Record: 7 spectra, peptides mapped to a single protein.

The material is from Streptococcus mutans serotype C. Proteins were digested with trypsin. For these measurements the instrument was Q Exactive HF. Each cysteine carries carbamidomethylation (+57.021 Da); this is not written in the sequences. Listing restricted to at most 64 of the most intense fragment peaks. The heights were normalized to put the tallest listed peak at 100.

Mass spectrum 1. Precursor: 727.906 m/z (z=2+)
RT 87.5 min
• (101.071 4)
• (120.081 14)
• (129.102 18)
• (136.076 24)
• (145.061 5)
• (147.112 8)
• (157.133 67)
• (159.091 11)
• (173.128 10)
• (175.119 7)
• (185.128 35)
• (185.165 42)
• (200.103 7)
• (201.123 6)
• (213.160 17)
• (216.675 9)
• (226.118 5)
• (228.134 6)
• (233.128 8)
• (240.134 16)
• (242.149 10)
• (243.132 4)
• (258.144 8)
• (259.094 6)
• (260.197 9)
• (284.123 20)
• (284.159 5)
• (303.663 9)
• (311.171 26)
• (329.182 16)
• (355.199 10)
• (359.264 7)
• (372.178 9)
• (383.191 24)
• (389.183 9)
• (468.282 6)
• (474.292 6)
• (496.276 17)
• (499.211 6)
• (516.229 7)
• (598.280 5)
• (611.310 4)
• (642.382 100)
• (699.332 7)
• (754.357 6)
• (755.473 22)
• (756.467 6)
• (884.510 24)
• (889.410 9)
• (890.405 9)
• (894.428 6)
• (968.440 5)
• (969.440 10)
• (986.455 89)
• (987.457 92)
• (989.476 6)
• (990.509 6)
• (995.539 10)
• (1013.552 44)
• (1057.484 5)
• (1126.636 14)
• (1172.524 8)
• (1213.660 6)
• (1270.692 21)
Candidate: AIGSIEEIPADVLK [confident]
Annotation: 147.11 (y1), 260.20 (y2), 359.26 (y3), 474.29 (y4), 642.38 (y6), 755.47 (y7), 884.51 (y8), 1013.55 (y9), 1126.64 (y10), 1213.66 (y11), 1270.69 (y12), 185.13 (b2), 242.15 (b3), 329.18 (b4), 129.10 (y1-H2O), 995.54 (y9-H2O), 311.17 (b4-H2O), 157.13 (a2), 145.06 (int GS), 173.13 (int SI-CO), 185.17 (int VL-CO), 201.12 (int SI), 213.16 (int VL), 240.13 (int IGS-H2O), 243.13 (int IE), 258.14 (int IGS), 259.09 (int EE), 284.12 (int PAD), 372.18 (int IEE), 383.19 (int PADV), 496.28 (int PADVL)

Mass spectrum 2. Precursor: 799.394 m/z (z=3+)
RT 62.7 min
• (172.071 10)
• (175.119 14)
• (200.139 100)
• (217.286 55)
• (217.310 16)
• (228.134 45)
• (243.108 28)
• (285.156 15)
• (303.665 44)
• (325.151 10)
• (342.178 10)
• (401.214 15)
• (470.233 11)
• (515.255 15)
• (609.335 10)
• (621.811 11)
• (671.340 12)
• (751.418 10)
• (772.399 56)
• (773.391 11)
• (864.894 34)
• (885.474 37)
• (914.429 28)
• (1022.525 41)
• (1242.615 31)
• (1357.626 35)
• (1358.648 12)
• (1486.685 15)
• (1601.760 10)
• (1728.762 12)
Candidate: NIGNAVVGANEDGYHLTGVNPER [confident]
Annotation: 175.12 (y1), 401.21 (y3), 515.26 (y4), 671.34 (y6), 772.40 (y7), 885.47 (y8), 1022.53 (y9), 1242.62 (y11), 621.81 (y11++), 1357.63 (y12), 1486.69 (y13), 1728.76 (y16), 864.89 (y16++), 914.43 (y17++), 228.13 (b2), 285.16 (b3), 470.23 (b5), 200.14 (a2), 172.07 (int GN), 243.11 (int GNA)

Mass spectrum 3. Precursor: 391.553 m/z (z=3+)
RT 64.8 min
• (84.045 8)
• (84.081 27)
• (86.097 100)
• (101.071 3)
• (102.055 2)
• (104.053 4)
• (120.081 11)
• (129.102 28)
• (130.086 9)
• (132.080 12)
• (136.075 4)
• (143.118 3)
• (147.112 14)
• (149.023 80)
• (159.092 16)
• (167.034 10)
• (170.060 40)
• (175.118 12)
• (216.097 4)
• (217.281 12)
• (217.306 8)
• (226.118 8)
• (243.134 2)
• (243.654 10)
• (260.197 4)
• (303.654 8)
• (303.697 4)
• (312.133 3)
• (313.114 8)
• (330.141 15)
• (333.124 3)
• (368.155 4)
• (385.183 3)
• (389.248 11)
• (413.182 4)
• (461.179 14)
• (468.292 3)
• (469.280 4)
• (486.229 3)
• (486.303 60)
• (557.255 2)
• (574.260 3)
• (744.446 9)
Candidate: QSNMLIPTLR [confident]
Annotation: 175.12 (y1), 389.25 (y3), 486.30 (y4), 243.65 (y4++), 216.10 (b2), 330.14 (b3), 461.18 (b4), 574.26 (b5), 468.29 (y4-H2O), 469.28 (y4-NH3), 312.13 (b3-H2O), 313.11 (b3-NH3), 101.07 (a1), 333.12 (int SNM), 84.05 (immonium Q-NH3), 86.10 (immonium L/I), 104.05 (immonium M)

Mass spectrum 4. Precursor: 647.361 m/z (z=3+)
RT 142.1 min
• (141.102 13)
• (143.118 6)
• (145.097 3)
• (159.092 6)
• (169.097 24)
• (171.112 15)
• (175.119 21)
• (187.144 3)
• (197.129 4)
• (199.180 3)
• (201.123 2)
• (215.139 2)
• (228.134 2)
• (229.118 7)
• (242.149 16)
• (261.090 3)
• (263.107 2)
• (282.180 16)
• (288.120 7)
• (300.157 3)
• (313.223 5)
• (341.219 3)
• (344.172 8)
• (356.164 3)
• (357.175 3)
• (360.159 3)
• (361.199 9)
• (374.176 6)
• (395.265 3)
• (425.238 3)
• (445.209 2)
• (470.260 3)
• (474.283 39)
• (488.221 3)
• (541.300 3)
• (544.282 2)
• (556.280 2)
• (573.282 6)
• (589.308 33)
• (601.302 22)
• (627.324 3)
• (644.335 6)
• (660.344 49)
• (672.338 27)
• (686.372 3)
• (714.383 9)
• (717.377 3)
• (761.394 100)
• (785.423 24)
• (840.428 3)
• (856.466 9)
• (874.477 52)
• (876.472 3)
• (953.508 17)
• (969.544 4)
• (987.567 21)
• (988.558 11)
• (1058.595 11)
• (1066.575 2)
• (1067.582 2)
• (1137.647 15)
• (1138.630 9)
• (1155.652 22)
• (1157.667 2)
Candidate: IGAVEMLAPALLTADLWR [confident]
Annotation: 175.12 (y1), 361.20 (y2), 474.28 (y3), 589.31 (y4), 660.34 (y5), 761.39 (y6), 874.48 (y7), 987.57 (y8), 1058.60 (y9), 1155.65 (y10), 171.11 (b2), 242.15 (b3), 341.22 (b4), 470.26 (b5), 601.30 (b6), 714.38 (b7), 785.42 (b8), 953.51 (b10), 344.17 (y2-NH3), 856.47 (y7-H2O), 969.54 (y8-H2O), 1137.65 (y10-H2O), 1138.63 (y10-NH3), 876.47 (y16-H2O++), 143.12 (a2), 313.22 (a4), 141.10 (int AP-CO), 169.10 (int AP), 187.14 (int LT-CO), 197.13 (int LT-H2O), 201.12 (int VE-CO), 215.14 (int LT), 228.13 (int GAV), 229.12 (int VE), 261.09 (int EM), 282.18 (int LAP), 288.12 (int TAD), 300.16 (int AVE), 356.16 (int EML-H2O), 357.18 (int GAVE), 360.16 (int VEM), 374.18 (int EML), 395.27 (int PALL), 445.21 (int EMLA), 159.09 (immonium W)

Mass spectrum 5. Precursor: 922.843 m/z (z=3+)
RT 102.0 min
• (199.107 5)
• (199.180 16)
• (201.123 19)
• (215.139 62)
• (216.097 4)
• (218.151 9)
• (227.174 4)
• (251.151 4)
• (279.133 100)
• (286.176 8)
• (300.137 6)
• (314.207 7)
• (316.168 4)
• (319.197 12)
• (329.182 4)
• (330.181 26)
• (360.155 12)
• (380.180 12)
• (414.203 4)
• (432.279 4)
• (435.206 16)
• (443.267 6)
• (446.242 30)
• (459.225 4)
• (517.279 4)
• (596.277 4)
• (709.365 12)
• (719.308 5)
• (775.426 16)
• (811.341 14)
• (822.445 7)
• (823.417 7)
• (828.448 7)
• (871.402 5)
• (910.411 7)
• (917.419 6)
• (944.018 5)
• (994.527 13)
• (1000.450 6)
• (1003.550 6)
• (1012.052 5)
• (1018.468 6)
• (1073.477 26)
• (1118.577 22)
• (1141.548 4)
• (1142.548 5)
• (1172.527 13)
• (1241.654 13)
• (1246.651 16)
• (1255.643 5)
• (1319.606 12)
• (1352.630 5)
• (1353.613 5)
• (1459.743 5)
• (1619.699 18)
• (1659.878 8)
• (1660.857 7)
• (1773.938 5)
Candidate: TLAPFDVHLITVNVKDEVSQQLTAK [confident]
Annotation: 218.15 (y2), 319.20 (y3), 432.28 (y4), 775.43 (y7), 1003.55 (y9), 1118.58 (y10), 1246.65 (y11), 1659.88 (y15), 1012.05 (y18++), 215.14 (b2), 286.18 (b3), 994.53 (b9), 201.12 (y2-NH3), 314.21 (int ITV), 360.16 (int PFD), 459.23 (int PFDV), 596.28 (int PFDVH), 709.37 (int PFDVHL)
Probable co-eluting peptide: IIGNEFVYVFDDEASK, charge 2, m/z 923.45; its peaks: 227.17 (b2), 811.34 (y7), 910.41 (y8), 1073.48 (y9), 1319.61 (y11)

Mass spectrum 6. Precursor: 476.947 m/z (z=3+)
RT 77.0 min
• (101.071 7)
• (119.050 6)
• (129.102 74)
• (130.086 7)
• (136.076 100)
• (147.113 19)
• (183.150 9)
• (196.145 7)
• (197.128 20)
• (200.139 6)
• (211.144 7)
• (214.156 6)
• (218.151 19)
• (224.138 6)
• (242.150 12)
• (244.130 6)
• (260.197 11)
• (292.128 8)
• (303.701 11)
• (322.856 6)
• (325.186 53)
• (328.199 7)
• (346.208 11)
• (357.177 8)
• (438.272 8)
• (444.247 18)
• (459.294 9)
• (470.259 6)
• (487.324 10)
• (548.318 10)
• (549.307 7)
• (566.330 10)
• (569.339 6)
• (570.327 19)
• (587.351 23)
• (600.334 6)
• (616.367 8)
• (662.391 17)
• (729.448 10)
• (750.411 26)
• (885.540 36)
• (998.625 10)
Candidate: QLPLNLYQIQAK [confident]
Annotation: 147.11 (y1), 218.15 (y2), 346.21 (y3), 459.29 (y4), 587.35 (y5), 750.41 (y6), 242.15 (b2), 566.33 (b5), 129.10 (y1-H2O), 130.09 (y1-NH3), 200.14 (y2-H2O), 328.20 (y3-H2O), 570.33 (y5-NH3), 224.14 (b2-H2O), 548.32 (b5-H2O), 549.31 (b5-NH3), 662.39 (b6-NH3), 101.07 (a1), 214.16 (a2), 183.15 (int LP-CO), 211.14 (int LP), 292.13 (int YQ), 325.19 (int PLN), 438.27 (int LPLN), 136.08 (immonium Y)
Probable co-eluting peptide: VSDKIGVIENLLK, charge 3, m/z 476.62; its peaks: 260.20 (y2), 487.32 (y4), 600.33 (b6), 616.37 (y5), 729.45 (y6), 885.54 (y8), 998.63 (y9)

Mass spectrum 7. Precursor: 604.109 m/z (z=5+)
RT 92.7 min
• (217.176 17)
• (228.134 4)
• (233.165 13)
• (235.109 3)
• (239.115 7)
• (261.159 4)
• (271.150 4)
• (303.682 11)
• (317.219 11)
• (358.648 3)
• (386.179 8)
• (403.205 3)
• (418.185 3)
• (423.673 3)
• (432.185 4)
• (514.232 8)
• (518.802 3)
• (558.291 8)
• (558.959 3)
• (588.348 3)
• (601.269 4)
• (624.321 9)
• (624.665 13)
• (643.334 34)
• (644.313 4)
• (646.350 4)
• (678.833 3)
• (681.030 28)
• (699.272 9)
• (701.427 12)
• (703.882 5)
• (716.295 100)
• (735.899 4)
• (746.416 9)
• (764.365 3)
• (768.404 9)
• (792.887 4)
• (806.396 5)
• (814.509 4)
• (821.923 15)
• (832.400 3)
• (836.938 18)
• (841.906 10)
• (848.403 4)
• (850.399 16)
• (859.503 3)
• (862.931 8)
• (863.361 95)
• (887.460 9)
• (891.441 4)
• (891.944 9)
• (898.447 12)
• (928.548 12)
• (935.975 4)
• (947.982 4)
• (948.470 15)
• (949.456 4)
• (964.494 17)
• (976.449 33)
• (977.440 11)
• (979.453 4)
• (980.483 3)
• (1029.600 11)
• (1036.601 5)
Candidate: NRDQSDFILGPTHEETFTNLIRDAVK [confident]
Annotation: 317.22 (y3), 588.35 (y5), 701.43 (y6), 814.51 (y7), 928.55 (y8), 1029.60 (y9), 703.88 (y12++), 768.40 (y13++), 836.94 (y14++), 558.29 (y14+++), 887.46 (y15++), 935.98 (y16++), 624.32 (y16+++), 964.49 (y17++), 643.33 (y17+++), 681.03 (y18+++), 271.15 (b2), 386.18 (b3), 514.23 (b4), 601.27 (b5), 716.30 (b6), 358.65 (b6++), 863.36 (b7), 432.19 (b7++), 976.45 (b8), 699.27 (b6-NH3), 423.67 (b7-NH3++), 228.13 (int NL), 233.17 (int FI-CO), 239.12 (int TH), 261.16 (int FI)

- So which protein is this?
  Proline--tRNA ligase (proS, Q8DSJ9).

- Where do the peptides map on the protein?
  QSNMLIPTLR (3-12), IGAVEMLAPALLTADLWR (64-81), NRDQSDFILGPTHEETFTNLIRDAVK (98-123), QLPLNLYQIQAK (127-138), AIGSIEEIPADVLK (229-242), NIGNAVVGANEDGYHLTGVNPER (390-412), TLAPFDVHLITVNVKDEVSQQLTAK (517-541).

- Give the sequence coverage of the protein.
  covered=128; length=616 residues; coverage=21%